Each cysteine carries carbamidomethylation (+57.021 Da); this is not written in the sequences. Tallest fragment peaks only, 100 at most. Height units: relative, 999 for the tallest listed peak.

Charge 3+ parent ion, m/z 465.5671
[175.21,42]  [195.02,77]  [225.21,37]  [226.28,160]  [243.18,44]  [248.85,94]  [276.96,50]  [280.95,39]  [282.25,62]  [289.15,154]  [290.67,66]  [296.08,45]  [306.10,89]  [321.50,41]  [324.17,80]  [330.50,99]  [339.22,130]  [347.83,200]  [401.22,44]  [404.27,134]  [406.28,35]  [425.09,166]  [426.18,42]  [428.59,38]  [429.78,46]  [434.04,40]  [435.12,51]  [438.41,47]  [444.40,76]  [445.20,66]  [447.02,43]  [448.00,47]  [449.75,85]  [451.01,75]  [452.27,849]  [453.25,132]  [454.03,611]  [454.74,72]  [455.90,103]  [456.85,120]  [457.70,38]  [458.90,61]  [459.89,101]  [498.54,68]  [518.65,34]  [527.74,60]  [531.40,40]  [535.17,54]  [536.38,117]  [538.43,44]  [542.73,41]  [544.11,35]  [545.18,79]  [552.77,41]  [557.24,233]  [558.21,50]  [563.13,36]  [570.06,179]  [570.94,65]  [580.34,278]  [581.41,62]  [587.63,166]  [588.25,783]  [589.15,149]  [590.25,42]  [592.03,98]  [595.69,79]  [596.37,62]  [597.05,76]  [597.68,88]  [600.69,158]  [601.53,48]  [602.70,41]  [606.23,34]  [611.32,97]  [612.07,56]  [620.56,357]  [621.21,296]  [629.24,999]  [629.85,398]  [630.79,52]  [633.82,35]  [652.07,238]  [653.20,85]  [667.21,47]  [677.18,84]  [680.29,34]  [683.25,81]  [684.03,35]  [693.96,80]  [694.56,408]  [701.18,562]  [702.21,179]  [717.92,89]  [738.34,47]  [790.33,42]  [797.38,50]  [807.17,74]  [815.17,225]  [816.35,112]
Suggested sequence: HGETYLNKYNR
Conf.: 99%
Modifications: none
Precursor mass error: +4.0 ppm
Explained intensity: 45%
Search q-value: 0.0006
Source protein: Putative phosphoglycerate mutase (C8U37_105174, A0A2T5IN77)
Location: 12-22
Matched peaks:
175.21	y1
289.15	y2
452.27	y3
580.34	y4
694.56	y5
347.83	y5^2
404.27	y6^2
536.38	y8^2
600.69	y9^2
629.24	y10^2
195.02	b2
324.17	b3
425.09	b4
588.25	b5
701.18	b6
306.10	b3-H2O
459.89	p-H2O^3
426.18	b4 M+1
453.25	y3 M+1
581.41	y4 M+1
589.15	b5 M+1
702.21	b6 M+1

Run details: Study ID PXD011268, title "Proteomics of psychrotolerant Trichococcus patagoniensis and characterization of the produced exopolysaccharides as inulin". Origin (species): Trichococcus patagoniensis. Recorded for this sample: strain: DSM 18806T; material: cells; treatment: growth at 0 °C; extract: French press lysate, in-gel tryptic digest; fraction: gel slice c. Enzyme: trypsin. The fragmentation method was CID, and the measurements were made on LTQ Orbitrap. Fragments were measured at unit resolution, so match them within 0.5 m/z.